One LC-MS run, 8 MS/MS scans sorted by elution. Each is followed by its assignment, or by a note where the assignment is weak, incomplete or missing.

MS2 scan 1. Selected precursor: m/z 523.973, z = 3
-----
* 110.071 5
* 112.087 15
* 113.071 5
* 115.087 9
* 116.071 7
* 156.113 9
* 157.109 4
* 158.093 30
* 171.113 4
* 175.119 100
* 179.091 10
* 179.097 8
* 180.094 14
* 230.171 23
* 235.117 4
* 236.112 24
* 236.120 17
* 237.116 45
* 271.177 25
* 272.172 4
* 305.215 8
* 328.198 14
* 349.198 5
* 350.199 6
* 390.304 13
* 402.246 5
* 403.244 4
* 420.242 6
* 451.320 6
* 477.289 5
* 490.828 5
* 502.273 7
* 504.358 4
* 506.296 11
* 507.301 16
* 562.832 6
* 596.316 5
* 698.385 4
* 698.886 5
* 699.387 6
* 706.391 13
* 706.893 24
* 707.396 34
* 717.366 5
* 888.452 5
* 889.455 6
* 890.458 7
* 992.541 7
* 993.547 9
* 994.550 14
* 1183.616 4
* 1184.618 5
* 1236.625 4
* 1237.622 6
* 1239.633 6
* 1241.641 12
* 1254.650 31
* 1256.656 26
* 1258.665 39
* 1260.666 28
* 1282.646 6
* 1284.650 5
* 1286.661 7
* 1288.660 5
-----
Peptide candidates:
1. [TMTpro]-DK[TMTpro]SQGAQAR selected as M+1 0.99
Formula: C53[13C]14H115N17[15N]4O21
Protein: Suppressor of SWI4 1 homolog (PPAN, Q9NQ55)
Order not fixed by the main ion series: S3-Q4, A6-A8
Peak annotations: 175.119 -> y(1)+ | 158.093 -> y(1)-NH3+ | 112.087 -> imm. R-NH3 | 179.097 -> y(3)-NH3++ | 305.215 -> cleaved tag | 502.273 -> y(5)+ | 420.242 -> b(1)+ | 562.832 -> b(5)++ | 717.366 -> y(7)+ | 157.109 -> y(1)-H2O+

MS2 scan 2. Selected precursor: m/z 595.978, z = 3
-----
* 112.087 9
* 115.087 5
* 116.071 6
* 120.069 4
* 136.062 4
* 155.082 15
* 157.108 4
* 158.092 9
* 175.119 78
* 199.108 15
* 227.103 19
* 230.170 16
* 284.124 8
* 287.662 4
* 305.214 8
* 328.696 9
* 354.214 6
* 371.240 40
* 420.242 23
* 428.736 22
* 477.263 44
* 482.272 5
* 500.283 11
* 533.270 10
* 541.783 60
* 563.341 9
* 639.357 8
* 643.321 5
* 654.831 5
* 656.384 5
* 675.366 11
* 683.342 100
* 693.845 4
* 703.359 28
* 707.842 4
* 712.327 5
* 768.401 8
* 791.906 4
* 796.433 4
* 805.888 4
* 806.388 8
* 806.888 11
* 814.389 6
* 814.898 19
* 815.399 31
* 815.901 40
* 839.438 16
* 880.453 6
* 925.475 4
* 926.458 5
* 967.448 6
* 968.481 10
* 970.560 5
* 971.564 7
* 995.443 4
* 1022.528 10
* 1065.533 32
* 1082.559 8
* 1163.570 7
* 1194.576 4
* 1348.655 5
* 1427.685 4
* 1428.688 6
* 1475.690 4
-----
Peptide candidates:
1. [TMTpro]-DGPEPEAEREPVR selected as M+1 0.99
Formula: C69[13C]7H122N20[15N]2O27
Protein: Coiled-coil domain-containing protein 102A (CCDC102A, Q96A19)
Order not fixed by the main ion series: P3-E4, P5-E6, A7-E8, P11-V12
Peak annotations: 683.342 -> y(12)++ | 175.119 -> y(1)+ | 541.783 -> y(9)++ | 477.263 -> b(2)+ | 371.240 -> y(3)+ | 1065.533 -> y(9)-NH3+ | 703.359 -> b(4)+ | 420.242 -> b(1)+ | 428.736 -> y(7)++ | 227.103 -> PE internal | 839.438 -> y(7)-NH3+ | 155.082 -> GP internal | 199.108 -> PE-CO internal | 500.283 -> y(4)+ | 675.366 -> a(4)+ | 968.481 -> y(8)-NH3+ | 533.270 -> y(9)-NH3++ | 112.087 -> imm. R-NH3 | 158.092 -> y(1)-NH3+ | 328.696 -> y(5)++ | 639.357 -> y(5)-NH3+ | 768.401 -> y(6)-NH3+ | 1082.559 -> y(9)+ | 305.214 -> cleaved tag | 284.124 -> GPE internal | 354.214 -> y(3)-NH3+ | 654.831 -> y(11)++ | 712.327 -> PEAERE internal | 1348.655 -> y(12)-NH3+ | 482.272 -> y(4)-H2O+ | 656.384 -> y(5)+ | 643.321 -> b(9)++ | 157.108 -> y(1)-H2O+ | 707.842 -> b(10)++ | 1194.576 -> y(10)-NH3+

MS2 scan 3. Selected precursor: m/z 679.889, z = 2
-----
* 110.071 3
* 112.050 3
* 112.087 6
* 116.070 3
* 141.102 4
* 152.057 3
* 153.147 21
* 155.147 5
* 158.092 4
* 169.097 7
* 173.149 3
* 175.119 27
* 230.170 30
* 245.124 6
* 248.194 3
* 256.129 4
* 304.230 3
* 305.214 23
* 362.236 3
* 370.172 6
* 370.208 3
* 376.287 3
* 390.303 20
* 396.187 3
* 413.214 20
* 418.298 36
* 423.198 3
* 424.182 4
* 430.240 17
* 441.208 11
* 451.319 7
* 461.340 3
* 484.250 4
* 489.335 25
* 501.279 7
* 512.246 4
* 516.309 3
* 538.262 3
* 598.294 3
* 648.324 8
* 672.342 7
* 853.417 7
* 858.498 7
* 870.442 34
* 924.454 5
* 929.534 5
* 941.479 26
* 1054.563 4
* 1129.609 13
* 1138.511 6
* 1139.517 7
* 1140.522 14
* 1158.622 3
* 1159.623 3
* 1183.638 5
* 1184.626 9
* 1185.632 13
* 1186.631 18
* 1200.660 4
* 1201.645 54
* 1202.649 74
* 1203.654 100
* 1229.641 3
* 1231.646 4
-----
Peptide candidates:
1. [TMTpro]-LAPTGNAPASR 0.99
Formula: C52[13C]7H100N16[15N]2O18
Cleavage: one end was not made by the enzyme
Order not fixed by the main ion series: P3-T4, G5-N6, P8-S10
Peak annotations: 418.298 -> b(1)+ | 870.442 -> y(9)+ | 175.119 -> y(1)+ | 941.479 -> y(10)+ | 489.335 -> b(2)+ | 305.214 -> cleaved tag | 413.214 -> y(4)-NH3+ | 390.303 -> a(1)+ | 430.240 -> y(4)+ | 441.208 -> PTGNA internal | 672.342 -> y(7)+ | 853.417 -> y(9)-NH3+ | 858.498 -> b(6)+ | 501.279 -> y(5)+ | 245.124 -> y(2)-NH3+ | 370.172 -> PTGN internal | 112.087 -> imm. R-NH3 | 929.534 -> b(7)+ | 924.454 -> y(10)-NH3+ | 158.092 -> y(1)-NH3+ | 256.129 -> PTG internal | 484.250 -> y(5)-NH3+ | 598.294 -> y(6)-NH3+ | 461.340 -> a(2)+ | 538.262 -> PTGNAP internal

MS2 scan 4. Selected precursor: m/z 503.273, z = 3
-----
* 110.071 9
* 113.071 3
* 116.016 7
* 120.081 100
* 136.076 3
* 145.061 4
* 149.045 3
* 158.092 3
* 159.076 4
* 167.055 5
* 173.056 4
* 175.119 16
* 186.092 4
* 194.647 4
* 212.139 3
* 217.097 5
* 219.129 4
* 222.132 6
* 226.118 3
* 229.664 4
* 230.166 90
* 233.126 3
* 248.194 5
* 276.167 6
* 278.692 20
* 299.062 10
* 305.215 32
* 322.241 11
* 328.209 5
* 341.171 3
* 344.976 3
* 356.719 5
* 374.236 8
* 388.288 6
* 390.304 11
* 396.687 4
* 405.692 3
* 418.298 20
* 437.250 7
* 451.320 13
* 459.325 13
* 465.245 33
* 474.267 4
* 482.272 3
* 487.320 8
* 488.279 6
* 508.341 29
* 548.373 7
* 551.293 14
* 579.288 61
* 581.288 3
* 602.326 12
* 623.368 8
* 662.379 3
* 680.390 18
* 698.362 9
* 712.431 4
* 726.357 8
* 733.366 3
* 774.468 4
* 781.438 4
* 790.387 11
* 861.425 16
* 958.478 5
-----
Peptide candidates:
1. [TMTpro]-C[Carbamidomethyl]NFTGDGK[TMTpro] selected as M+1 0.90
Formula: C52[13C]14H105N13[15N]4O20S
Protein: Arpin (ARPIN, Q7Z6K5)
Order not fixed by the main ion series: none
Peak annotations: 120.081 -> imm. F | 579.288 -> b(2)+ | 465.245 -> b(1)+ | 305.215 -> cleaved tag | 508.341 -> y(2)+ | 680.390 -> y(4)+ | 551.293 -> a(2)+ | 451.320 -> y(1)+ | 698.362 -> a(3)+ | 726.357 -> b(3)+ | 623.368 -> y(3)+ | 437.250 -> a(1)+ | 173.056 -> GD internal | 781.438 -> y(5)+ | 159.076 -> TG internal | 145.061 -> GD-CO internal | 662.379 -> y(4)-H2O+

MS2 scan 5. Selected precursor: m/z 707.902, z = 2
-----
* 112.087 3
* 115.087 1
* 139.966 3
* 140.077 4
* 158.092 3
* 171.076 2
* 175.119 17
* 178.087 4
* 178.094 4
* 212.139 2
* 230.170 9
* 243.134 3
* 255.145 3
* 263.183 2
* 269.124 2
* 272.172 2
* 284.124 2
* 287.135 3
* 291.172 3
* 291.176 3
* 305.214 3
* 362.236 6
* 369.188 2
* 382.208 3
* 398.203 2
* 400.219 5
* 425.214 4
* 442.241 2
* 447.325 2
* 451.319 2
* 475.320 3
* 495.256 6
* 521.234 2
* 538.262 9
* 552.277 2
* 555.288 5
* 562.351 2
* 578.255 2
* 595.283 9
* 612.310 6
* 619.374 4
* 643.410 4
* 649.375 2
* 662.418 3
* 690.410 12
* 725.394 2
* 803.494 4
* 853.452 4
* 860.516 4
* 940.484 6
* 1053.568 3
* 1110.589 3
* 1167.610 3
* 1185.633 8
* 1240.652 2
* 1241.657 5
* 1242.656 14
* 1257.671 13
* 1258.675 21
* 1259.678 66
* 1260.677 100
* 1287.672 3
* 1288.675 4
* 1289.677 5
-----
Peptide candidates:
1. [TMTpro]-GISGAIGP[Oxidation]P[Oxidation]GPR 0.75
2. something unlisted 0.25
Peak annotations: 175.119 -> y(1)+ | 690.410 -> b(5)+ | 595.283 -> y(6)-NH3+ | 538.262 -> y(5)-NH3+ | 940.484 -> y(10)+ | 612.310 -> y(6)+ | 362.236 -> b(1)+ | 555.288 -> y(5)+ | 860.516 -> b(7)+ | 803.494 -> b(6)+ | 425.214 -> y(4)-NH3+ | 619.374 -> b(4)+ | 853.452 -> y(9)+ | 112.087 -> imm. R-NH3 | 475.320 -> b(2)+ | 305.214 -> cleaved tag | 158.092 -> y(1)-NH3+ | 255.145 -> y(2)-NH3+ | 662.418 -> a(5)+ | 1053.568 -> y(11)+ | 447.325 -> a(2)+ | 272.172 -> y(2)+ | 442.241 -> y(4)+ | 725.394 -> y(7)+ | 562.351 -> b(3)+ | 284.124 -> GP[Oxidation]P[Oxidation] internal

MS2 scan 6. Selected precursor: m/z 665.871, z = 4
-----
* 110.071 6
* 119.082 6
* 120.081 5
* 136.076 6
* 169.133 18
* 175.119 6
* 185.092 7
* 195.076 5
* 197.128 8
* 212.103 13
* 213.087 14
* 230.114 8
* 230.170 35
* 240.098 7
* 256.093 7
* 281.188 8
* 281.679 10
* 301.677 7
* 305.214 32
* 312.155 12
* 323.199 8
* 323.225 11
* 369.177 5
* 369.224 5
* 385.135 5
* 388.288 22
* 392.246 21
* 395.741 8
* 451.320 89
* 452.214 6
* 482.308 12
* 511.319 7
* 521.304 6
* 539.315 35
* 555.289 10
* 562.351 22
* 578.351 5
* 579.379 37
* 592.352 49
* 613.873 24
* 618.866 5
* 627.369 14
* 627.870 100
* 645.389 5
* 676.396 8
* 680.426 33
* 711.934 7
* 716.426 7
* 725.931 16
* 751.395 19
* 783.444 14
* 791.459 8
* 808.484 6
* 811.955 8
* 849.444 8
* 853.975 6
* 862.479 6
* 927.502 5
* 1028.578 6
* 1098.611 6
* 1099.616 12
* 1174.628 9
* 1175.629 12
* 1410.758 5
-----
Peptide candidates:
1. [TMTpro]-SFPDK[TMTpro]APVN[Deamidated]GTEQTQK[TMTpro] 0.99
Formula: C99[13C]21H193N23[15N]6O37
Protein: Tight junction protein 1 (TJP1, Q07157)
Order not fixed by the main ion series: P3-D4
Peak annotations: 627.870 -> b(6)++ | 451.320 -> y(1)+ | 592.352 -> b(5)++ | 579.379 -> y(2)+ | 539.315 -> b(2)+ | 680.426 -> y(3)+ | 305.214 -> cleaved tag | 562.351 -> y(2)-NH3+ | 392.246 -> b(1)+ | 751.395 -> b(4)+ | 169.133 -> PV-CO internal | 725.931 -> b(8)++ | 783.444 -> b(9)++ | 213.087 -> PD internal | 212.103 -> QT-H2O internal | 312.155 -> PVN[Deamidated] internal | 281.679 -> y(2)-NH3++ | 230.114 -> QT internal | 676.396 -> b(7)++ | 811.955 -> b(10)++ | 197.128 -> PV internal | 791.459 -> y(4)-NH3+ | 395.741 -> y(4)-H2O++ | 716.426 -> PDK[TMTpro]A internal | 185.092 -> PD-CO internal | 511.319 -> a(2)+ | 521.304 -> b(2)-H2O+ | 862.479 -> b(11)++ | 808.484 -> y(4)+ | 369.177 -> PVN[Deamidated]G internal | 618.866 -> b(6)-H2O++ | 120.081 -> imm. F | 645.389 -> PDK[TMTpro] internal

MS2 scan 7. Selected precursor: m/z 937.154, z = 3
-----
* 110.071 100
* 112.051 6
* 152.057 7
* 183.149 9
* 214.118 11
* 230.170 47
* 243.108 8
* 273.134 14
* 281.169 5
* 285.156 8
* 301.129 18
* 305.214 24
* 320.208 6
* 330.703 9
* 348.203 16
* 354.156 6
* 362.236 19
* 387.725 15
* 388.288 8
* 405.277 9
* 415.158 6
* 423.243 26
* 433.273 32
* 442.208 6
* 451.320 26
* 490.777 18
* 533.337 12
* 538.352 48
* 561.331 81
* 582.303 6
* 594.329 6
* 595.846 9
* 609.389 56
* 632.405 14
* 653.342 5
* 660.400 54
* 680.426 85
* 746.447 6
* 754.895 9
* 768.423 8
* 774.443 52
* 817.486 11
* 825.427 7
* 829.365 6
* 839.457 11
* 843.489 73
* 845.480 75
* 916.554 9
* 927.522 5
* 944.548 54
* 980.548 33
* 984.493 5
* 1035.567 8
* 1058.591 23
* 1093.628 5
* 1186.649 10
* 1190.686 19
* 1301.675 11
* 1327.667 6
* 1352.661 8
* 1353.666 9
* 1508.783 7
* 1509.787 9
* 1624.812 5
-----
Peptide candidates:
1. [TMTpro]-GAQVNAVNQN[Deamidated]GC[Carbamidomethyl]TPLHYAASK[TMTpro] 0.99
Formula: C108[13C]14H195N31[15N]4O38S
Protein: 26S proteasome non-ATPase regulatory subunit 10 (PSMD10, O75832)
Order not fixed by the main ion series: G11-T13
Peak annotations: 110.071 -> imm. H | 680.426 -> y(4)+ | 561.331 -> b(3)+ | 845.480 -> b(6)+ | 843.489 -> y(5)+ | 609.389 -> y(3)+ | 944.548 -> b(7)+ | 660.400 -> b(4)+ | 774.443 -> b(5)+ | 538.352 -> y(2)+ | 980.548 -> y(6)+ | 433.273 -> b(2)+ | 451.320 -> y(1)+ | 305.214 -> cleaved tag | 1058.591 -> b(8)+ | 362.236 -> b(1)+ | 1190.686 -> y(8)+ | 490.777 -> y(6)++ | 301.129 -> HY internal | 348.203 -> PLH internal | 273.134 -> HY-CO internal | 632.405 -> a(4)+ | 533.337 -> a(3)+ | 817.486 -> a(6)+ | 1301.675 -> b(10)+ | 214.118 -> VN internal | 1186.649 -> b(9)+ | 754.895 -> y(11)++ | 1509.787 -> y(11)+ iso1 | 595.846 -> y(8)++ | 916.554 -> a(7)+ | 405.277 -> a(2)+ | 243.108 -> NQ internal | 285.156 -> VNA internal | 1508.783 -> y(11)+ | 746.447 -> a(5)+ | 415.158 -> NQN[Deamidated]G internal | 582.303 -> PLHYA internal | 927.522 -> b(7)-NH3+ | 1093.628 -> y(7)+ | 653.342 -> PLHYAA internal

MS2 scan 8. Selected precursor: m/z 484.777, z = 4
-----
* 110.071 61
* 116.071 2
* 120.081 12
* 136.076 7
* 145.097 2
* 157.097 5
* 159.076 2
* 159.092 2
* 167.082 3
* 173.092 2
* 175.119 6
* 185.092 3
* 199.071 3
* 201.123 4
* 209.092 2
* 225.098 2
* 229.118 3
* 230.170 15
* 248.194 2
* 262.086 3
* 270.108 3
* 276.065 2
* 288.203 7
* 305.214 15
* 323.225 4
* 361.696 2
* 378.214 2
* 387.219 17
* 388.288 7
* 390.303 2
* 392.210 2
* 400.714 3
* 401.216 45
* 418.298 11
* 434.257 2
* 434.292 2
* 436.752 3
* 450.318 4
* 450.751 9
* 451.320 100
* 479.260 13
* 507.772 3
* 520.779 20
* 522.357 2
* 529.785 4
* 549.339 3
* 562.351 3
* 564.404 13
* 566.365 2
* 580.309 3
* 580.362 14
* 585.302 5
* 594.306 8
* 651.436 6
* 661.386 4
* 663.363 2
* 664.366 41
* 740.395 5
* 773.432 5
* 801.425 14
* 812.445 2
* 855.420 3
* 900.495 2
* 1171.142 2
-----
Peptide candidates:
1. [TMTpro]-LMDHVGTEPSIK[TMTpro] selected as M+1 0.99
Formula: C73[13C]14H145N17[15N]4O25S
Protein: Dolichyl-diphosphooligosaccharide--protein glycosyltransferase subunit 2 (RPN2, P04844)
Order not fixed by the main ion series: none
Peak annotations: 451.320 -> y(1)+ | 110.071 -> imm. H | 401.216 -> b(4)++ | 664.366 -> b(3)+ | 520.779 -> b(7)-H2O++ | 305.214 -> cleaved tag | 801.425 -> b(4)+ | 564.404 -> y(2)+ | 479.260 -> b(6)++ | 418.298 -> b(1)+ | 450.751 -> b(5)++ | 594.306 -> b(8)++ | 651.436 -> y(3)+ | 585.302 -> b(8)-H2O++ | 157.097 -> VG internal | 773.432 -> a(4)+ | 201.123 -> SI internal | 529.785 -> b(7)++ | 167.082 -> PS-H2O internal | 549.339 -> b(2)+ | 185.092 -> PS internal | 900.495 -> b(5)+ | 159.076 -> GT internal | 390.303 -> a(1)+ | 392.210 -> b(4)-H2O++ | 434.292 -> y(1)-NH3+

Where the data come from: Source organism: Homo sapiens. For digestion, trypsin was used. The mass spectrometer used was Orbitrap Exploris 480, with HCD as the fragmentation method.